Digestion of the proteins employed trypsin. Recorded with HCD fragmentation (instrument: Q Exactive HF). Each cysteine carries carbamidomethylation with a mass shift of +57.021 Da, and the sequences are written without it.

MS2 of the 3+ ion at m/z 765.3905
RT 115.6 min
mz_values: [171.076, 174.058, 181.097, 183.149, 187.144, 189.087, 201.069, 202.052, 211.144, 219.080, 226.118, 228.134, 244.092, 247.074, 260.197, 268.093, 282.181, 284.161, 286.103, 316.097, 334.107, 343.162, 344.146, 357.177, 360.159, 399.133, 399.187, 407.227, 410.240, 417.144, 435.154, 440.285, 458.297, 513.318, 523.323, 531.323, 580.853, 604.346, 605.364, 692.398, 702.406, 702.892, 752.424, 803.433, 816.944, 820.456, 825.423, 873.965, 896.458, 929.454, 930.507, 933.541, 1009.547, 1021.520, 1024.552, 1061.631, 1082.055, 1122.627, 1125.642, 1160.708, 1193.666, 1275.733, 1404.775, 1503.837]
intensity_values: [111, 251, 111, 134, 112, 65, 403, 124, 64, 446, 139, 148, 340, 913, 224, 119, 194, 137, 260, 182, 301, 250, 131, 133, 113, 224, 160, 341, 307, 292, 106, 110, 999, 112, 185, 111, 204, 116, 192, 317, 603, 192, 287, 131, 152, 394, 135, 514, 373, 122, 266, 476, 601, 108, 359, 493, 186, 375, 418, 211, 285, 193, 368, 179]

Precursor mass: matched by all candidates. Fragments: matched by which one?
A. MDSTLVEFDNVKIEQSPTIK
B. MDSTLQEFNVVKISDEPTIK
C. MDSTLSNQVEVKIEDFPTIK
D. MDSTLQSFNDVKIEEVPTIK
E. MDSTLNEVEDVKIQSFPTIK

E, which is MDSTLNEVEDVKIQSFPTIK. For the b and y ions, the match counts are 9 for A, 9 for B, 10 for C, 9 for D and 23 for E.

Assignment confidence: firm, 99%
Identified fragments: 260.20 -> y2+; 458.30 -> y4+; 605.36 -> y5+; 692.40 -> y6+; 820.46 -> y7+; 933.54 -> y8+; 1061.63 -> y9+; 531.32 -> y9++; 1160.71 -> y10+; 580.85 -> y10++; 1275.73 -> y11+; 1404.78 -> y12+; 702.89 -> y12++; 1503.84 -> y13+; 752.42 -> y13++; 816.94 -> y14++; 873.97 -> y15++; 930.51 -> y16++; 1024.55 -> y18++; 1082.06 -> y19++; 247.07 -> b2+; 334.11 -> b3+; 435.15 -> b4+; 440.29 -> y4-H2O+; 803.43 -> y7-NH3+; 316.10 -> b3-H2O+; 417.14 -> b4-H2O+; 219.08 -> a2+; 171.08 -> internal ST-H2O; 189.09 -> internal ST; 228.13 -> internal LN; 244.09 -> internal NE; 343.16 -> internal NEV; 344.15 -> internal VED; 357.18 -> internal LNE